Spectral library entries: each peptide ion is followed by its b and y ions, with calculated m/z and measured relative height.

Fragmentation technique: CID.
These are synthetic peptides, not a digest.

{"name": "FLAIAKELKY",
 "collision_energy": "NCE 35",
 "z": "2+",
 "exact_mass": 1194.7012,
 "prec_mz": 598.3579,
 "mz": [182.081, 261.160, 310.176, 332.197, 376.221, 387.231, 423.260, 432.763, 443.773, 445.281, 468.282, 507.821, 516.318, 524.824, 552.303, 644.413, 680.398, 751.435, 773.456, 864.519, 886.540, 935.556, 1014.635, 1048.640],
 "intensity": [10, 84, 21, 84, 3, 3, 40, 6, 3, 18, 100, 58, 13, 24, 15, 8, 31, 91, 57, 47, 81, 99, 19, 3],
 "annotation": ["y1+", "b2+", "y2+", "b3+", "y6++", "b7++", "y3+", "y7++", "b8++", "b4+", "y8++", "b9++", "b5+", "y9++", "y4+", "b6+", "y5+", "y6+", "b7+", "y7+", "b8+", "y8+", "b9+", "y9+"]}

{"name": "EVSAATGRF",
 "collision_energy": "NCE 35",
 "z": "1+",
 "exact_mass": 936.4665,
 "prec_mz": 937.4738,
 "mz": [316.150, 387.187, 458.225, 559.272, 616.294, 622.331, 709.363, 772.395, 808.431],
 "intensity": [5, 5, 4, 2, 4, 4, 5, 89, 100],
 "annotation": ["b3+", "b4+", "b5+", "b6+", "b7+", "y6+", "y7+", "b8+", "y8+"]}

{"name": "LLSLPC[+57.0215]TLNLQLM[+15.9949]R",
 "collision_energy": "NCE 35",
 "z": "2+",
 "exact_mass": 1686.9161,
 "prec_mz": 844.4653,
 "mz": [314.207, 322.154, 427.292, 435.238, 563.297, 631.323, 676.381, 684.375, 687.865, 731.381, 785.423, 787.923, 790.424, 898.507, 903.508, 1004.556, 1012.550, 1125.634, 1164.586, 1253.692, 1261.639, 1366.776, 1374.723, 1461.755, 1513.812],
 "intensity": [4, 2, 3, 6, 14, 100, 7, 2, 31, 21, 6, 4, 27, 2, 8, 7, 3, 4, 5, 3, 94, 1, 2, 3, 3],
 "annotation": ["b3+", "y2+", "b4+", "y3+", "y4+", "y10++", "y5+", "b6+", "y11++", "y12++", "b7+", "y13++", "y6+", "b8+", "y7+", "y8+", "b9+", "b10+", "y9+", "b11+", "y10+", "b12+", "y11+", "y12+", "b13+"]}

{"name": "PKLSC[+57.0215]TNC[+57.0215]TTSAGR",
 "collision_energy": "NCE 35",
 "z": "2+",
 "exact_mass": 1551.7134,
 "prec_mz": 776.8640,
 "mz": [226.155, 232.140, 303.178, 339.239, 390.210, 426.271, 433.693, 484.217, 491.257, 564.232, 586.302, 592.305, 625.779, 661.297, 664.290, 687.349, 689.808, 728.338, 752.336, 801.392, 866.378, 961.423, 967.426, 1062.471, 1127.457, 1163.518, 1214.489, 1250.550, 1321.588, 1327.573, 1378.609],
 "intensity": [7, 4, 5, 27, 12, 10, 1, 1, 14, 2, 11, 18, 1, 2, 6, 12, 2, 55, 26, 10, 30, 6, 39, 11, 43, 8, 100, 6, 9, 82, 4],
 "annotation": ["b2+", "y2+", "y3+", "b3+", "y4+", "b4+", "y8++", "y9++", "y5+", "y10++", "b5+", "y6+", "b11++", "b12++", "y12++", "b6+", "b13++", "y13++", "y7+", "b7+", "y8+", "b8+", "y9+", "b9+", "y10+", "b10+", "y11+", "b11+", "b12+", "y12+", "b13+"]}

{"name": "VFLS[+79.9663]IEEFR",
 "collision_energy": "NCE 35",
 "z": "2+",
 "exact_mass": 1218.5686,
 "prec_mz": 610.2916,
 "mz": [175.119, 247.144, 322.187, 347.182, 360.228, 430.681, 451.230, 487.223, 527.227, 560.757, 580.273, 640.311, 693.357, 860.355, 898.396, 973.439, 1120.507],
 "intensity": [1, 9, 7, 1, 3, 3, 7, 11, 2, 100, 24, 2, 3, 10, 2, 12, 1],
 "annotation": ["y1+", "b2+", "y2+", "y5++", "b3+", "y6++", "y3+", "y7++", "b4+", "y8++", "y4+", "b5+", "y5+", "y6+", "b7+", "y7+", "y8+"]}

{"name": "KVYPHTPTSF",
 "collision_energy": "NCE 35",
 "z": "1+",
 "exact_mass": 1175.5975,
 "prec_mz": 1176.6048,
 "mz": [451.219, 552.266, 625.346, 689.325, 726.393, 786.378, 823.446, 924.494, 949.441, 1011.526, 1048.510],
 "intensity": [12, 13, 16, 24, 66, 100, 2, 6, 60, 33, 15],
 "annotation": ["y4+", "y5+", "b5+", "y6+", "b6+", "y7+", "b7+", "b8+", "y8+", "b9+", "y9+"]}

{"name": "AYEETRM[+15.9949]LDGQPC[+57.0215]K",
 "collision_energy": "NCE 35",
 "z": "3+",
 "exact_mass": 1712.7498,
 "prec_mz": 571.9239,
 "mz": [235.108, 364.150, 375.674, 404.196, 449.192, 482.715, 493.193, 505.734, 532.255, 560.766, 563.248, 589.276, 591.758, 611.289, 655.788, 675.811, 704.303, 740.332, 750.342, 784.329, 817.387, 821.864, 897.377, 964.423],
 "intensity": [10, 2, 2, 8, 4, 3, 7, 7, 1, 6, 13, 9, 1, 9, 8, 24, 12, 100, 2, 2, 2, 4, 2, 1],
 "annotation": ["b2+", "b3+", "b6++", "y3+", "b7++", "y8++", "b4+", "b8++", "y4+", "y9++", "b9++", "y5+", "b10++", "y10++", "b11++", "y11++", "y6+", "y12++", "b6+", "b13++", "y7+", "y13++", "b7+", "y8+"]}

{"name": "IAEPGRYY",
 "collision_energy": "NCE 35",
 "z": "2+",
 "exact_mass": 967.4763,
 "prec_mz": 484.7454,
 "mz": [182.081, 185.128, 314.171, 328.164, 345.145, 392.685, 394.208, 428.203, 558.267, 624.346, 655.320, 784.362, 787.410, 855.400],
 "intensity": [6, 31, 36, 7, 10, 14, 3, 1, 2, 2, 100, 28, 3, 5],
 "annotation": ["y1+", "b2+", "b3+", "y5++", "y2+", "y6++", "b7++", "y7++", "y4+", "b6+", "y5+", "y6+", "b7+", "y7+"]}

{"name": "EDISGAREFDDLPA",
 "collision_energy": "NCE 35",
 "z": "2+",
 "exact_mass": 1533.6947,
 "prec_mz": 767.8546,
 "mz": [300.192, 530.246, 560.749, 618.262, 645.820, 674.804, 677.314, 723.331, 729.353, 858.395, 962.458, 1005.464, 1033.495, 1090.516, 1120.491, 1177.548, 1235.517, 1348.602],
 "intensity": [2, 1, 1, 7, 2, 18, 3, 17, 4, 1, 2, 6, 1, 2, 3, 3, 7, 100],
 "annotation": ["y3+", "y5+", "b10++", "b11++", "y12++", "b12++", "y6+", "b13++", "b7+", "b8+", "y8+", "b9+", "y9+", "y10+", "b10+", "y11+", "b11+", "b12+"]}

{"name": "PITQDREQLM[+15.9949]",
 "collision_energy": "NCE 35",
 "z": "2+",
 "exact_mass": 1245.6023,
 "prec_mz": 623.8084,
 "mz": [211.144, 279.137, 312.192, 407.196, 420.714, 440.250, 468.216, 484.743, 518.740, 536.238, 541.285, 555.277, 575.282, 692.340, 711.378, 807.367, 840.421, 935.425, 968.480, 1036.473, 1081.564, 1149.557],
 "intensity": [19, 25, 14, 4, 2, 8, 2, 35, 18, 2, 58, 17, 5, 23, 9, 29, 14, 23, 42, 100, 49, 4],
 "annotation": ["b2+", "y2+", "b3+", "y3+", "b7++", "b4+", "y7++", "b8++", "y8++", "y4+", "b9++", "b5+", "y9++", "y5+", "b6+", "y6+", "b7+", "y7+", "b8+", "y8+", "b9+", "y9+"]}

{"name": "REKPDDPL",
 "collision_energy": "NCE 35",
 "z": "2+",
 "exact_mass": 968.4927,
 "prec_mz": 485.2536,
 "mz": [229.155, 286.151, 313.666, 344.182, 371.180, 414.246, 419.706, 459.209, 511.299, 556.261, 626.326, 684.356, 741.353],
 "intensity": [70, 3, 3, 10, 16, 12, 14, 1, 1, 8, 20, 2, 100],
 "annotation": ["y2+", "b2+", "b5++", "y3+", "b6++", "b3+", "b7++", "y4+", "b4+", "y5+", "b5+", "y6+", "b6+"]}

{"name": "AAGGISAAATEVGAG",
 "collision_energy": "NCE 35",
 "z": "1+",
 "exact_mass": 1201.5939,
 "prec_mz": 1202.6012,
 "mz": [528.278, 599.315, 604.294, 670.352, 675.331, 746.368, 771.400, 833.400, 900.442, 999.511, 1056.532, 1060.527, 1127.569],
 "intensity": [3, 5, 1, 10, 4, 2, 6, 3, 32, 81, 39, 5, 100],
 "annotation": ["b7+", "b8+", "y7+", "b9+", "y8+", "y9+", "b10+", "y10+", "b11+", "b12+", "b13+", "y13+", "b14+"]}